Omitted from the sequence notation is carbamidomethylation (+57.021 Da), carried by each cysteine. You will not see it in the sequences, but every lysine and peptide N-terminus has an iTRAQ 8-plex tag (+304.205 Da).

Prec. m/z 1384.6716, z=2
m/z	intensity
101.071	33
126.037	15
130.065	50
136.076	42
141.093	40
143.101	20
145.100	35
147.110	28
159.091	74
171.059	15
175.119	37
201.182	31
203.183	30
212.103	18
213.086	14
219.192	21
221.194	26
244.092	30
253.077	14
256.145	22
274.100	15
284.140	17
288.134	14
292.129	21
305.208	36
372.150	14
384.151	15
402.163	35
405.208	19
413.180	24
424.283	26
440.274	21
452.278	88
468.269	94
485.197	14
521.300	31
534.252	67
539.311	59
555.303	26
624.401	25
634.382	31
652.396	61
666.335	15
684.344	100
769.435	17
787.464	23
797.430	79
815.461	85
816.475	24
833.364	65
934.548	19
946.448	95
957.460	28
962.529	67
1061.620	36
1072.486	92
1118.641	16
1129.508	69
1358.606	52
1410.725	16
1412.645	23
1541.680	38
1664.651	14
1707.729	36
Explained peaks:
175.119,y1 +R
405.208,y3 +TE
534.252,y4 +E
833.364,y7 +PSD
946.448,y8 +I
1358.606,y12
1707.729,y15 +GYE
452.278,b1 +F
539.311,b2 +S
652.396,b3 +L
815.461,b4 +Y
962.529,b5 +F
1410.725,b9
521.300,b2-H2O
634.382,b3-H2O
424.283,a1
624.401,a3
787.464,a4
136.076,Imm-Y
Interpretation: FSLYFVGYEPAEDIPSDETER - 0.99
PTMs: only the fixed ones | Molecular formula: C119[13C]7H182N27[15N]O42 | Error: +4.1 ppm | Matched intensity: 39% | Bond coverage: 12 of 20 | Taxon: Penaeus vannamei | Neutral mass: 2767.329 Da | Order not shown by the fragments: G7-E9, P10-D13, P15-D17, T19-E20

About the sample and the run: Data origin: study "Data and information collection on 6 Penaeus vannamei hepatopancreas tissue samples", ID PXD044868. Biological source: Penaeus vannamei. Experimental condition: material: hepatopancreas; treatment: white spot syndrome virus infection; time: 12 h post infection. Protein cleavage by trypsin. Instrument | Q Exactive HF.